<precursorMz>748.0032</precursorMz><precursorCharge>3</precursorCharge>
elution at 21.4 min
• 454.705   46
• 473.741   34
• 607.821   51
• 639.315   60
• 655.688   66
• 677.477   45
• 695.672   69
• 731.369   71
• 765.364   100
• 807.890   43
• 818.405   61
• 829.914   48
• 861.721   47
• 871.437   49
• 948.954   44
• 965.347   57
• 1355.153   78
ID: DSSEFFHDPSM[+15.9949]KSSNAGQVR
Certainty: possible
Assignments: 765.364 y14^2, 731.369 y7, 818.405 y8, 639.315 y12^2, 965.347 b8

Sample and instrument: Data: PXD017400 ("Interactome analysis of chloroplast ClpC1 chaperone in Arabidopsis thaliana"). Origin (species): Arabidopsis thaliana. The sample: material: rosette leaf, StrepTactin affinity eluate. The digest was prepared with trypsin. Analysis was carried out on Q Exactive.